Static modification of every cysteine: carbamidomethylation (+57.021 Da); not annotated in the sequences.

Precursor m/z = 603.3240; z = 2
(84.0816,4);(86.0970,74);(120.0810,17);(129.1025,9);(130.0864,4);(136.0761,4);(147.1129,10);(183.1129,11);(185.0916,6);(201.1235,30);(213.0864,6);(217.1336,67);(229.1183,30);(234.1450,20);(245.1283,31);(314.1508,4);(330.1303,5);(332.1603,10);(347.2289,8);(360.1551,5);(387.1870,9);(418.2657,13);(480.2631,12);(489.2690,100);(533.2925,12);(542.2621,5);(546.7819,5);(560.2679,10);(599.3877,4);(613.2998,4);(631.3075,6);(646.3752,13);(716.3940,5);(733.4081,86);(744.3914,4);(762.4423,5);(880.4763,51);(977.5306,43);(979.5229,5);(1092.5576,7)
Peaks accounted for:
| m/z | ion |
|---|---|
| 147.1129 | y1 |
| 234.1450 | y2 |
| 347.2289 | y3 |
| 418.2657 | y4 |
| 533.2925 | y5 |
| 646.3752 | y6 |
| 733.4081 | y7 |
| 880.4763 | y8 |
| 977.5306 | y9 |
| 489.2690 | y9 2+ |
| 1092.5576 | y10 |
| 546.7819 | y10 2+ |
| 229.1183 | b2 |
| 560.2679 | b5 |
| 129.1025 | y1-H2O |
| 130.0864 | y1-NH3 |
| 480.2631 | y9-H2O 2+ |
| 542.2621 | b5-H2O |
| 201.1235 | a2 |
| 185.0916 | DP-CO internal |
| 213.0864 | DP internal |
| 217.1336 | PF-CO internal |
| 245.1283 | PF internal |
| 314.1508 | PFS-H2O internal |
| 332.1603 | PFS internal |
| 360.1551 | DPF internal |
| 387.1870 | SLDA internal |
| 631.3075 | PFSLDA internal |
| 84.0816 | K-NH3 immonium |
| 86.0970 | L/I immonium |
| 120.0810 | F immonium |
Likeliest peptide: IDPFSLDALSK (confidence 0.99)
PTMs: none; Taxon: Homo sapiens; Precursor neutral mass: 1204.633 Da; Order not shown by the fragments: none

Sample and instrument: The sample comes from Homo sapiens. Sample details: run type: fraction series; strain: Hep3B; material: cells; health: hepatocellular carcinoma; method: Q Exactive, data-dependent LC-MS/MS; fraction: fraction 9. These are HCD spectra.